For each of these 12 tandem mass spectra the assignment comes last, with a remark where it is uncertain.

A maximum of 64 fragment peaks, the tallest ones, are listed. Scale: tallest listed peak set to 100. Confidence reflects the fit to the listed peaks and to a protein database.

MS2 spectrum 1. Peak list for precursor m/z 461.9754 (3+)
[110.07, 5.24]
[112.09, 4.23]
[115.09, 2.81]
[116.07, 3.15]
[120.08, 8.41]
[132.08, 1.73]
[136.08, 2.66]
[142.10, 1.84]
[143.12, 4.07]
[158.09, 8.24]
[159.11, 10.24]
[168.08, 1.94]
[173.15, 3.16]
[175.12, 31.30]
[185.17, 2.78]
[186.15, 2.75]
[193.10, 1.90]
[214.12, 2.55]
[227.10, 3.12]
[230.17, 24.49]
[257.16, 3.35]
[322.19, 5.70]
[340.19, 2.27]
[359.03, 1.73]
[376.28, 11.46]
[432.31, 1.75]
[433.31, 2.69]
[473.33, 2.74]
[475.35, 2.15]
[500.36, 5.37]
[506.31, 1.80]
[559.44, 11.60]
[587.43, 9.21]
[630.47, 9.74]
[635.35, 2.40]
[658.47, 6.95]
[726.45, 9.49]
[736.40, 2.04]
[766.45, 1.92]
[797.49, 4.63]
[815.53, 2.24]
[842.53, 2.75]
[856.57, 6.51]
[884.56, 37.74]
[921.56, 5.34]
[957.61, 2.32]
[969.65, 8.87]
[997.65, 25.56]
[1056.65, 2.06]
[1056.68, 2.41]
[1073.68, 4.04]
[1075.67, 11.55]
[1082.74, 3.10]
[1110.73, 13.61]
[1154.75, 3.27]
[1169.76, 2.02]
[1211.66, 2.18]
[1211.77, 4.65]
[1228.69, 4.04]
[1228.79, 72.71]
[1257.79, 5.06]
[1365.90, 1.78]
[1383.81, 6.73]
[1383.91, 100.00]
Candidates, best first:
1. (+229.16)-K(+229.16)APEIIVR (confidence 0.99)
Peak identities: 112.09 immonium R-NH3 | 158.09 y1-NH3 | 175.12 y1 | 230.17 cleaved tag | 257.16 y2-NH3 | 340.19 internal PEI | 500.36 y4 | 559.44 a1 | 587.43 b1 | 630.47 a2 | 658.47 b2 | 726.45 y6 | 797.49 y7 | 856.57 a4 | 884.56 b4 | 969.65 a5 | 997.65 b5 | 1082.74 a6 | 1110.73 b6 | 1383.91 parent

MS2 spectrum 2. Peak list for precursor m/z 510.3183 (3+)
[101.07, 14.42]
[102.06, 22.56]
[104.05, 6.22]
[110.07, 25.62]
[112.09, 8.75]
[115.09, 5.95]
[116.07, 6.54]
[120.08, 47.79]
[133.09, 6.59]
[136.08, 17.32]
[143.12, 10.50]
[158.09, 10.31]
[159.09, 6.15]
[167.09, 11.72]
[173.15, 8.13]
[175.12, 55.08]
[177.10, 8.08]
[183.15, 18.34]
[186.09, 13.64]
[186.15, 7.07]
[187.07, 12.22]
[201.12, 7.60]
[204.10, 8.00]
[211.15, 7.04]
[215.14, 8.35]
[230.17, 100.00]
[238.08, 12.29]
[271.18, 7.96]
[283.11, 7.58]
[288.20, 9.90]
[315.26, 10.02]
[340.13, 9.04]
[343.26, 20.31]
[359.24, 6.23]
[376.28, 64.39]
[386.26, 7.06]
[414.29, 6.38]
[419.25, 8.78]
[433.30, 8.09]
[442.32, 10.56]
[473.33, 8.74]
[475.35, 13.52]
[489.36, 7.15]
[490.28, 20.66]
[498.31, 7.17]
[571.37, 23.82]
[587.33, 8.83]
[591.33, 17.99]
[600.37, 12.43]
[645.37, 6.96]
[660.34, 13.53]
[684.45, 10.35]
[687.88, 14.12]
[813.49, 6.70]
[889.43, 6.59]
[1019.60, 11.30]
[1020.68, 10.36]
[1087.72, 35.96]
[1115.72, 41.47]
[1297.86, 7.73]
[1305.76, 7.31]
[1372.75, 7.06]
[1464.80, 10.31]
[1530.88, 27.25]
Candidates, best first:
1. RVEIFLK(+229.16)PIQG (confidence 0.55)
Peak identities: 101.07 immonium Q | 102.06 immonium E | 112.09 immonium R-NH3 | 120.08 immonium F | 186.09 y2-H2O | 187.07 y2-NH3 | 204.10 y2 | 230.17 cleaved tag | 498.31 b4 | 645.37 b5 | 1087.72 a7 | 1115.72 b7

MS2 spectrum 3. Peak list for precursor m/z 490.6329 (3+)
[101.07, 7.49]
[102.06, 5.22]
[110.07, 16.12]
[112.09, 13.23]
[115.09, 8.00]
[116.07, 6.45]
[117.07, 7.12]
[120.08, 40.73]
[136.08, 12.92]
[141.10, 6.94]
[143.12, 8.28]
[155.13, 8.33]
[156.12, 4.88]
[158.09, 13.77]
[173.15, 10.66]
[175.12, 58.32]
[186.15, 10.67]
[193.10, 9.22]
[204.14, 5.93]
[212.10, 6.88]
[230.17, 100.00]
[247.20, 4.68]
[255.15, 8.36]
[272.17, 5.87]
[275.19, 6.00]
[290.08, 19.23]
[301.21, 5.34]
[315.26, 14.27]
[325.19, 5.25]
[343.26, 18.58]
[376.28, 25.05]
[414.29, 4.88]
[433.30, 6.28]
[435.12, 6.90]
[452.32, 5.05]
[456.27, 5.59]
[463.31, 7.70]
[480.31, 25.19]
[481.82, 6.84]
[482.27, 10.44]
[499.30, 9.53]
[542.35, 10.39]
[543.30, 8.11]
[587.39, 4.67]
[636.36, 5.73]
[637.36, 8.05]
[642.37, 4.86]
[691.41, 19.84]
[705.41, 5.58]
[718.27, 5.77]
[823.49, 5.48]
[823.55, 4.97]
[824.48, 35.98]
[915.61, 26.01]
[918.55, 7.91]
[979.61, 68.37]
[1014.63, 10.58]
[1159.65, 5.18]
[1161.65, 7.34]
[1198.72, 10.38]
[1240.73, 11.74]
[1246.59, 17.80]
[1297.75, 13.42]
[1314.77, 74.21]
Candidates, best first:
1. (+229.16)-PESVQAK(+229.16)PR (confidence 0.70)
Peak identities: 101.07 immonium Q | 102.06 immonium E | 112.09 immonium R-NH3 | 158.09 y1-NH3 | 175.12 y1 | 230.17 cleaved tag | 255.15 y2-NH3 | 272.17 y2 | 456.27 b2 | 499.30 y7-NH3++ | 543.30 b3 | 642.37 b4 | 1014.63 y7 | 1198.72 b7

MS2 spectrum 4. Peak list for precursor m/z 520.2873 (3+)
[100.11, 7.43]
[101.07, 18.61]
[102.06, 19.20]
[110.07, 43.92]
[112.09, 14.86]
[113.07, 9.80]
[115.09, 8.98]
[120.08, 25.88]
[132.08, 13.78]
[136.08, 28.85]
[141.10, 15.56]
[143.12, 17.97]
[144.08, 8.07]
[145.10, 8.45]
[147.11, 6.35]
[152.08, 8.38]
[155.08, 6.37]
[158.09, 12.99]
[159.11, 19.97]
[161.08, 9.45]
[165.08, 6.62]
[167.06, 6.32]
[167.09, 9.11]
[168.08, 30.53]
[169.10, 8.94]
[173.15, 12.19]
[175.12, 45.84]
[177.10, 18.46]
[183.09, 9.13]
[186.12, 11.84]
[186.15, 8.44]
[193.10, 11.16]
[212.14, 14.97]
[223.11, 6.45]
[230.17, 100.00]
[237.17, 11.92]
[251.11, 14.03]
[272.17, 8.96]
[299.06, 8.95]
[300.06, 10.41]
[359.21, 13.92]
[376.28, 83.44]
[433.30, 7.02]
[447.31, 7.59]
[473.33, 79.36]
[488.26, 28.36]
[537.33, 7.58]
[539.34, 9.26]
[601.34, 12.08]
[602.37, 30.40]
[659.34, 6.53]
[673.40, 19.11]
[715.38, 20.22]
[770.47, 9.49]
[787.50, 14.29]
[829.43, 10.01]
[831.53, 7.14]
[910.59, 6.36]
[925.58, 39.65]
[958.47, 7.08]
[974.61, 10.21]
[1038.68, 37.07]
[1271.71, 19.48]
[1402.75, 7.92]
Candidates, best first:
1. (+229.16)-EQ(+0.98)INNEQPK(+229.16) (confidence 0.99)
Peak identities: 101.07 immonium Q | 102.06 immonium E | 230.17 cleaved tag | 237.17 y2++ | 359.21 b1 | 376.28 y1 | 473.33 y2 | 488.26 b2 | 601.34 b3 | 715.38 b4 | 829.43 b5 | 958.47 b6

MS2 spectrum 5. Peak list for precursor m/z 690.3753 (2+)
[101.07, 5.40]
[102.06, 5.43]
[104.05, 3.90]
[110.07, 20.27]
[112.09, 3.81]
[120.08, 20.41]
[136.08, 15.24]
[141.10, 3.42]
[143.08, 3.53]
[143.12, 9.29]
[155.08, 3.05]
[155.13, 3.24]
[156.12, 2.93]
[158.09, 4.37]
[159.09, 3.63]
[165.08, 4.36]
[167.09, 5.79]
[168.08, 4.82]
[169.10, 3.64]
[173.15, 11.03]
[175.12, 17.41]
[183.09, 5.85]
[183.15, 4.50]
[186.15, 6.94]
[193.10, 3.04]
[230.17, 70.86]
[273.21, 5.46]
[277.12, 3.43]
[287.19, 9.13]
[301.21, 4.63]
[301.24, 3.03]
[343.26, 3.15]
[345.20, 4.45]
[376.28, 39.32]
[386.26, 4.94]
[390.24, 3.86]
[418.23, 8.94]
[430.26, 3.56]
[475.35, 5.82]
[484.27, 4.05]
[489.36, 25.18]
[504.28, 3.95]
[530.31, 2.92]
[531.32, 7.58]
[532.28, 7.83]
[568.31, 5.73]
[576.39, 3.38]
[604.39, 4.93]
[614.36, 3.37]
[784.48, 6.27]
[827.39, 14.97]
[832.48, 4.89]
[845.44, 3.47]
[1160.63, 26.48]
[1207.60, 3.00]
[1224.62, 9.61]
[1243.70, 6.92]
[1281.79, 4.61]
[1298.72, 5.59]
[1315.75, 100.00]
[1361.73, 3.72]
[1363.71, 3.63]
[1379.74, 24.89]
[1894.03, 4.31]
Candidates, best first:
1. (+229.16)-GMNPM(+15.99)DLK(+229.16) (confidence 0.60)
2. (+229.16)-GMNP(+15.99)MDLK(+229.16) (confidence 0.10)
The site of the modification is ambiguous.
Peak identities (best match): 104.05 immonium M | 230.17 cleaved tag | 287.19 b1 | 376.28 y1 | 390.24 a2 | 418.23 b2 | 489.36 y2 | 504.28 a3 | 532.28 b3 | 604.39 y3 | 784.48 y5-CH4SO | 827.39 b6-CH4SO

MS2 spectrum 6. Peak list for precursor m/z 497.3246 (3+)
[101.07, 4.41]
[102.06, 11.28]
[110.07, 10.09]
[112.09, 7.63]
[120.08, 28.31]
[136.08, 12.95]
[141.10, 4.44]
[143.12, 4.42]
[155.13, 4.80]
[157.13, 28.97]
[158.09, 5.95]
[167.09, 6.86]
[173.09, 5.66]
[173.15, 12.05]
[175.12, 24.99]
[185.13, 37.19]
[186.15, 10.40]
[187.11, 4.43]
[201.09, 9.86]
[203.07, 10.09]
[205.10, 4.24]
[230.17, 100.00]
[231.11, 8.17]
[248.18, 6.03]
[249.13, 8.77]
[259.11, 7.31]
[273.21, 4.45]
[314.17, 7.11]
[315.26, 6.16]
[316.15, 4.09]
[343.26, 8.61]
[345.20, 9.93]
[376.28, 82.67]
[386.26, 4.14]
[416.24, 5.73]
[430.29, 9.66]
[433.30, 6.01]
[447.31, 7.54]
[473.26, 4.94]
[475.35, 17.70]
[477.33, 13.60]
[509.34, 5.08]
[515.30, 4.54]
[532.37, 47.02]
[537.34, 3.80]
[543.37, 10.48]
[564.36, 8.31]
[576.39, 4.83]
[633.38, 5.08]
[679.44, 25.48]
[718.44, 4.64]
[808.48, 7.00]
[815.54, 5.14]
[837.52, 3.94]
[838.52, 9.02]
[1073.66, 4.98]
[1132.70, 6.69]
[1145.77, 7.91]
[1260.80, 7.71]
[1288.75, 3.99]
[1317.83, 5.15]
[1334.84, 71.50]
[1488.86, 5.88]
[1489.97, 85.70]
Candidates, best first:
1. (+229.16)-DAVK(+229.16)LEK(+229.16) (confidence 0.35)
Peak identities: 102.06 immonium E | 230.17 cleaved tag | 345.20 b1 | 376.28 y1 | 416.24 b2 | 515.30 b3 | 1145.77 y6 | 1489.97 parent

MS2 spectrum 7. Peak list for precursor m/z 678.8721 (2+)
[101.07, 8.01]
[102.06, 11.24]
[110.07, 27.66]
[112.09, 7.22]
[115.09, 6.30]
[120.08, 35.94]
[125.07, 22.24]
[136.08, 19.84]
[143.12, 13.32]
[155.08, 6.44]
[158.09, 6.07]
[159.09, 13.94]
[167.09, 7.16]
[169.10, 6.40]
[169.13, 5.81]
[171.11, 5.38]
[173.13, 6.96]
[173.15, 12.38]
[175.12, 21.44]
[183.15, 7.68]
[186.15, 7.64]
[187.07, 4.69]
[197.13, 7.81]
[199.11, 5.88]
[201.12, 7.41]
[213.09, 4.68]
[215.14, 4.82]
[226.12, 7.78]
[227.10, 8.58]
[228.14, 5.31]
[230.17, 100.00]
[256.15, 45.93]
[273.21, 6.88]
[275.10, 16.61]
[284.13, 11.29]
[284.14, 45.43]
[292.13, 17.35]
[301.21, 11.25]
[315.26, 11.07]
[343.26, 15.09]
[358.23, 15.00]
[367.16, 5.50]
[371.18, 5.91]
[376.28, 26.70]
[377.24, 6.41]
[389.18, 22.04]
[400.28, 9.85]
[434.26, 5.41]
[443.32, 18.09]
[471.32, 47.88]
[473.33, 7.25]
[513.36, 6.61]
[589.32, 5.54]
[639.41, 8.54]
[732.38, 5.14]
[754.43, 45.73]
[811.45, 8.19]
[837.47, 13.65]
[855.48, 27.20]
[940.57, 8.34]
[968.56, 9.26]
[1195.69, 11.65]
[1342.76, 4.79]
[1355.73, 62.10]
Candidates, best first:
1. (+229.16)-AGLPADTLPWS (confidence 0.99)
Peak identities: 159.09 immonium W | 230.17 cleaved tag | 273.21 a1 | 284.13 internal PAD | 292.13 y2 | 301.21 b1 | 358.23 b2 | 371.18 y3-H2O | 389.18 y3 | 443.32 a3 | 471.32 b3 | 639.41 b5 | 754.43 b6 | 837.47 b7-H2O | 855.48 b7 | 940.57 a8 | 968.56 b8

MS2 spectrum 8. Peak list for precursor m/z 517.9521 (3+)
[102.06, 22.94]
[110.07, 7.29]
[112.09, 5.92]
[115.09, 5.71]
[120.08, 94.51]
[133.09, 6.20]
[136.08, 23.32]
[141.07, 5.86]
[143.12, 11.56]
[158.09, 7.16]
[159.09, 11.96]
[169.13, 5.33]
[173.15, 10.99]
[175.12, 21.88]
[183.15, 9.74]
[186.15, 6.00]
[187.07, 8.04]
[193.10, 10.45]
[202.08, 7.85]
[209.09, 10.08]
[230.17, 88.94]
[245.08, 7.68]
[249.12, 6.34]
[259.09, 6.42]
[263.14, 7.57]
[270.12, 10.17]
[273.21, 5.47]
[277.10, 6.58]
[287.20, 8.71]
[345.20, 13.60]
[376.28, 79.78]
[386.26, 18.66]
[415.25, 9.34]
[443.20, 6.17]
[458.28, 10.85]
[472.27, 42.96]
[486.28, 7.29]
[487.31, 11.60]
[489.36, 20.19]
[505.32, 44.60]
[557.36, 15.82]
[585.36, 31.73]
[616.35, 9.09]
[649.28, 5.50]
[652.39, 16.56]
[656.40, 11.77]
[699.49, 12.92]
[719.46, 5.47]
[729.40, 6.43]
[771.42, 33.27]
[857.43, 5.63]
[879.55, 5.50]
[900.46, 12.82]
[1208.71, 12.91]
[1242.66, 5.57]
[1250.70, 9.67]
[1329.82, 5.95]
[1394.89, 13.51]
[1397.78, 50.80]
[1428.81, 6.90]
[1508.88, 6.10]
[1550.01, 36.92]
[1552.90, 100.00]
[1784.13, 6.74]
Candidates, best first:
1. (+229.16)-GQGLADEFEK(+229.16) (confidence 0.99)
Peak identities: 102.06 immonium E | 120.08 immonium F | 230.17 cleaved tag | 376.28 y1 | 415.25 b2 | 472.27 b3 | 487.31 y2-H2O | 505.32 y2 | 557.36 a4 | 585.36 b4 | 652.39 y3 | 656.40 b5 | 771.42 b6 | 900.46 b7

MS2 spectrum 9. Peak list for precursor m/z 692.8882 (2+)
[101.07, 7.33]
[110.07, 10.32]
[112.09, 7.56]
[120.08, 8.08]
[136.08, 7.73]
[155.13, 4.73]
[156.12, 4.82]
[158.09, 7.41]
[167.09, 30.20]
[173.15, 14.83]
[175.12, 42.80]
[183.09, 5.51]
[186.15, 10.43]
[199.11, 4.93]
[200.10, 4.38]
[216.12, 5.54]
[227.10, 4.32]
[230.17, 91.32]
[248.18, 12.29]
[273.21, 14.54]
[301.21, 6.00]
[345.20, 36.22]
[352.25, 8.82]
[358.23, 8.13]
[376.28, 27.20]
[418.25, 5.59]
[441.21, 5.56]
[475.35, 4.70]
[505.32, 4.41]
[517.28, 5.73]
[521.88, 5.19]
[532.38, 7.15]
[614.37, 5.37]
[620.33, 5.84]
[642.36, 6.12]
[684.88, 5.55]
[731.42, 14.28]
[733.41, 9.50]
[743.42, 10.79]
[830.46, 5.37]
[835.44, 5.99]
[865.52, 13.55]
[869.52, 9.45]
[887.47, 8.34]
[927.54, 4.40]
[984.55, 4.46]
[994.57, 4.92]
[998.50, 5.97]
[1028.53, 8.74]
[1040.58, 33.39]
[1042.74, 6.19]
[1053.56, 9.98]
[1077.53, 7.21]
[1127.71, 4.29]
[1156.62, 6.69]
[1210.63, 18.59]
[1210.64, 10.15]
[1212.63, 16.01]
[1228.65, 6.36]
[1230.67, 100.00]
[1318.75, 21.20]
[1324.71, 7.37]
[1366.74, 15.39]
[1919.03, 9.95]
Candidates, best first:
1. (+229.16)-N(+0.98)GIVEIAGPER (confidence 0.99)
Peak identities: 112.09 immonium R-NH3 | 158.09 y1-NH3 | 175.12 y1 | 230.17 cleaved tag | 345.20 b1 | 441.21 y4-NH3 | 614.37 b4 | 642.36 y6 | 743.42 b5 | 927.54 b7 | 984.55 b8 | 1040.58 y10 | 1210.64 b10

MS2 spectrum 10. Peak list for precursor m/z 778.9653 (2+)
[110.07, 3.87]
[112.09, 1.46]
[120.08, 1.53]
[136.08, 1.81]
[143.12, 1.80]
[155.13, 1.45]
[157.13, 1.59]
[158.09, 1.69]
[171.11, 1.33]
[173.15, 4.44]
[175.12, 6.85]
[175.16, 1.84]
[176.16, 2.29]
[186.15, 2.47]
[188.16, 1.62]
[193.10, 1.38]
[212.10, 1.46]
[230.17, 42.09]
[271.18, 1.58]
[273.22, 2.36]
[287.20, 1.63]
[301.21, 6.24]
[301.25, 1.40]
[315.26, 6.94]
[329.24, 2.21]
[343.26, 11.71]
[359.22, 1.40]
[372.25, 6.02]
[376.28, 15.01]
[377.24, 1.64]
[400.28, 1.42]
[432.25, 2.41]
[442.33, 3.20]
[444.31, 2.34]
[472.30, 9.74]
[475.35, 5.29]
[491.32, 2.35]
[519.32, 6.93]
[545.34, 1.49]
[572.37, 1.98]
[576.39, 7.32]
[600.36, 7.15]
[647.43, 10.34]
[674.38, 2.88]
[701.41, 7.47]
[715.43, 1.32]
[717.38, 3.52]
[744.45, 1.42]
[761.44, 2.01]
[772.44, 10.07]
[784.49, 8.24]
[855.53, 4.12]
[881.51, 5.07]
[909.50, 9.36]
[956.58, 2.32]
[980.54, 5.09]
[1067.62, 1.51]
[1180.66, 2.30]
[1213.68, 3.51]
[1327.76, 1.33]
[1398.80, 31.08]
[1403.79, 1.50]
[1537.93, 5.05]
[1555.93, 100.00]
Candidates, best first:
1. (+229.16)-LEQTAHATVK(+229.16) isolated at M+1 (confidence 0.99)
Peak identities: 110.07 immonium H | 230.17 cleaved tag | 315.26 a1 | 343.26 b1 | 376.28 y1 | 444.31 a2 | 472.30 b2 | 475.35 y2 | 572.37 a3 | 576.39 y3 | 600.36 b3 | 647.43 y4 | 701.41 b4 | 744.45 a5 | 772.44 b5 | 784.49 y5 | 855.53 y6 | 881.51 a6 | 909.50 b6 | 956.58 y7 | 980.54 b7 | 1067.62 y8-NH3 | 1180.66 b9 | 1213.68 y9 | 1555.93 parent

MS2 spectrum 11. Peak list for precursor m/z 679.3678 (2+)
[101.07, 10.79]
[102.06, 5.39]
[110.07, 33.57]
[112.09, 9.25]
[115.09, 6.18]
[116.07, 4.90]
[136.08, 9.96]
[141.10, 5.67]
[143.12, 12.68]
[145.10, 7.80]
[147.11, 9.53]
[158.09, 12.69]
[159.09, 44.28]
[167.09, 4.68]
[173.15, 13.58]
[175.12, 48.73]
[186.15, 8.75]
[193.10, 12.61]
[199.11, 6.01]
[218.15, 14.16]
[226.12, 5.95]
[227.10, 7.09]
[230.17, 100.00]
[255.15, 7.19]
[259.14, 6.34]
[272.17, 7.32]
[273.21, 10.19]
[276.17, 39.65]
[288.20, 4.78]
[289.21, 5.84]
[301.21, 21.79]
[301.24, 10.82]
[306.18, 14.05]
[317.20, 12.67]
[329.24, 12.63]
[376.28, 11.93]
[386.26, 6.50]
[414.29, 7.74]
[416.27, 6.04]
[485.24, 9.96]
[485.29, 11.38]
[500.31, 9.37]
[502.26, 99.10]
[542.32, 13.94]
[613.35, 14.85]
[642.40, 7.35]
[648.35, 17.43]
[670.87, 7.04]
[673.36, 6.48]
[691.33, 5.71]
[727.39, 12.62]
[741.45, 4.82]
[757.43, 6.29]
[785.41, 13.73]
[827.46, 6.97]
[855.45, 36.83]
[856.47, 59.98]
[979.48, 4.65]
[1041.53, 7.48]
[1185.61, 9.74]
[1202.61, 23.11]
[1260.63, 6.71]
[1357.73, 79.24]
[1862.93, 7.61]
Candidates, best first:
1. (+229.16)-VGNLGADPETR (confidence 0.99)
Peak identities: 102.06 immonium E | 112.09 immonium R-NH3 | 158.09 y1-NH3 | 175.12 y1 | 230.17 cleaved tag | 259.14 y2-NH3 | 276.17 y2 | 301.24 a1 | 329.24 b1 | 386.26 b2 | 485.24 y4-NH3 | 500.31 b3 | 502.26 y4 | 741.45 b6 | 856.47 b7 | 1357.73 parent

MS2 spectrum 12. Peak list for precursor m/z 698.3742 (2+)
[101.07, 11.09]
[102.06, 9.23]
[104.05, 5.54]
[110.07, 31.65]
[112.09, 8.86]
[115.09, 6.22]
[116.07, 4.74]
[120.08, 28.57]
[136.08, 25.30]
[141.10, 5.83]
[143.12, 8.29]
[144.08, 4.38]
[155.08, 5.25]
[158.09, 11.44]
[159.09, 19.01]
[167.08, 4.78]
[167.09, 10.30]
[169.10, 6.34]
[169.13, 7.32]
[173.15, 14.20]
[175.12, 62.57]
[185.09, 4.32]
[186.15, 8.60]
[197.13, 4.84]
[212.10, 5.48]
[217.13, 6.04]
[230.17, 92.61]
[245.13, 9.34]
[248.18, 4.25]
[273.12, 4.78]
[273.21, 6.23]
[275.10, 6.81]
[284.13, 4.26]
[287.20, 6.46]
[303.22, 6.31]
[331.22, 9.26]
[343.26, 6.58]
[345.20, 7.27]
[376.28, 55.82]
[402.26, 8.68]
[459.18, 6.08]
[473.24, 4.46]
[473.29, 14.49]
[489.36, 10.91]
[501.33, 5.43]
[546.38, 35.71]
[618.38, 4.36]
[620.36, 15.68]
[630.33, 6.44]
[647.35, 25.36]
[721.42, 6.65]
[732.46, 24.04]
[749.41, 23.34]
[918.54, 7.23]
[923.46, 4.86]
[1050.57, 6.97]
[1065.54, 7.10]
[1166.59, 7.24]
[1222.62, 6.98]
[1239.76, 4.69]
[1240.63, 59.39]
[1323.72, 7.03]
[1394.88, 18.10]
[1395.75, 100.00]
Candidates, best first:
1. (+229.16)-TAAFEPFLDR (confidence 0.99)
Peak identities: 102.06 immonium E | 112.09 immonium R-NH3 | 120.08 immonium F | 158.09 y1-NH3 | 175.12 y1 | 230.17 cleaved tag | 273.12 y2-NH3 | 303.22 a1 | 331.22 b1 | 402.26 b2 | 473.24 internal PFLD | 473.29 b3 | 620.36 b4 | 630.33 y5-NH3 | 647.35 y5 | 721.42 a5 | 749.41 b5 | 923.46 y7 | 1065.54 y9 | 1395.75 parent

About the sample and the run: Origin (species): Cupriavidus necator H16. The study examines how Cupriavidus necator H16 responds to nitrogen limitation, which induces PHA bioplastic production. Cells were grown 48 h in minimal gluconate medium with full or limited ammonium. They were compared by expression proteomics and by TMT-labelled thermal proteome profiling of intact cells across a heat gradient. Proteolysis was carried out with trypsin. Data were collected on Q Exactive. Peaks come from MaxQuant's processed lists, in which most multiply charged fragments are given as 1+.